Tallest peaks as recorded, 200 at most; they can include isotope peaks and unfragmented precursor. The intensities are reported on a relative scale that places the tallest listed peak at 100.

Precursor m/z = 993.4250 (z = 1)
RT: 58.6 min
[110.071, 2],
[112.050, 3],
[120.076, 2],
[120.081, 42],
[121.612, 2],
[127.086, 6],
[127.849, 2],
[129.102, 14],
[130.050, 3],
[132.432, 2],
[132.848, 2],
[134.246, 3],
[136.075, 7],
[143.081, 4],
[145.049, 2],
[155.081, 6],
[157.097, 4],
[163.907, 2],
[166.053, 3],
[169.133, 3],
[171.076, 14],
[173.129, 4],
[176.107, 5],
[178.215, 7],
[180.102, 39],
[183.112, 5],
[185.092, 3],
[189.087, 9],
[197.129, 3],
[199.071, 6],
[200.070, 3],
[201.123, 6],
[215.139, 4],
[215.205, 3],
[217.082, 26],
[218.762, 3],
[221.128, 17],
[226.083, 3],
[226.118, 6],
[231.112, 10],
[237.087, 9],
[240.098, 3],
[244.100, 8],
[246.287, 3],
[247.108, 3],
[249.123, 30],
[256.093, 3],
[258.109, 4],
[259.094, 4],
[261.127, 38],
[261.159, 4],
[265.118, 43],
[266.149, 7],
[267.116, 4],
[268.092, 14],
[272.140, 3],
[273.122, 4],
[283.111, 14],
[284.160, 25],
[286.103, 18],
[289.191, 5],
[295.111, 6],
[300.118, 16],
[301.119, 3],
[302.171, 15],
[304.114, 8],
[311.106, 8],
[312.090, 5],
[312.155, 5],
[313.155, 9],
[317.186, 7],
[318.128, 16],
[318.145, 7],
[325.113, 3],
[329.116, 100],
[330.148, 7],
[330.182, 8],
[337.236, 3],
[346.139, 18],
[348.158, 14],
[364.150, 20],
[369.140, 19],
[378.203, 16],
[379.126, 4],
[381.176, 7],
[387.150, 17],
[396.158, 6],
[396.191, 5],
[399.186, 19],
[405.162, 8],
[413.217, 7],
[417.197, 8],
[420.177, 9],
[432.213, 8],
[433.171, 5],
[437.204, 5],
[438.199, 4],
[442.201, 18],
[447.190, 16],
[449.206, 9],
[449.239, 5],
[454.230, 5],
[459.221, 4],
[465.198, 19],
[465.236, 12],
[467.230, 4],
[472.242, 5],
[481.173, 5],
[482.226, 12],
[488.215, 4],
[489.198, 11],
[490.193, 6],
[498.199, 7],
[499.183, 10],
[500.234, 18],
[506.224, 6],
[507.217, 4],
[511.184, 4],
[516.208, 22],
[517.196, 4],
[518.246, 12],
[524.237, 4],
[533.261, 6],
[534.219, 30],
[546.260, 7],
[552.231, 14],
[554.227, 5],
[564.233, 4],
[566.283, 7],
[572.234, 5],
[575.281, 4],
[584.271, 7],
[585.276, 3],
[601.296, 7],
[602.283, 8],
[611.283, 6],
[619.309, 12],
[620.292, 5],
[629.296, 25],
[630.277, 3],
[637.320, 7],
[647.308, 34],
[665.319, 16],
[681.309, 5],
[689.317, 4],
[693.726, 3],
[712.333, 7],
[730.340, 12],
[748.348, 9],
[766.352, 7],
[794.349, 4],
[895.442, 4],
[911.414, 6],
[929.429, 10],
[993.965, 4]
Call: FTDTSLM[+15.9949]Y
Confidence in the match: high
Other contenders: none
Elemental formula: C44H64N8O16S | Error: +1.6 ppm | Matched intensity: 43% | Cleavages seen: 5 of 7 | From protein: Homeobox protein TGIF1 (TGIF1, Q15583) | Location: 337-344 | Species: Homo sapiens
Peak labels:
329.12 → y_2
442.20 → y_3
630.28 → y_5
249.12 → b_2
364.15 → b_3
465.20 → b_4
552.23 → b_5
665.32 → b_6
265.12 → y_2-64
311.11 → y_2-18
378.20 → y_3-64
465.24 → y_4-64
566.28 → y_5-64
681.31 → y_6-64
447.19 → b_4-18
534.22 → b_5-18
647.31 → b_6-18
748.35 → b_7-64
221.13 → a_2
437.20 → a_4
524.24 → a_5
637.32 → a_6
929.43 → precursor-64
284.16 → TSL-18 internal
286.10 → DTS-18 internal
300.12 → TDT-18 internal
302.17 → TSL internal
304.11 → DTS internal
318.13 → TDT internal
330.15 → SLM[+15.9949]-18 internal
348.16 → SLM[+15.9949] internal
405.16 → TDTS internal
417.20 → DTSL internal
449.21 → TSLM[+15.9949] internal
120.08 → imm F
136.08 → imm Y
301.12 → TDT-18 internal iso1

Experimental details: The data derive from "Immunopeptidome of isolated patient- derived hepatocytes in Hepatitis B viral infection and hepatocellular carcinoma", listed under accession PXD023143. Sample species: Homo sapiens. Sample conditions: extract: HLA-I bound peptides (immunoprecipitation). The peptides went into the measurement without being digested by a protease. Acquired on Orbitrap Fusion Lumos with HCD.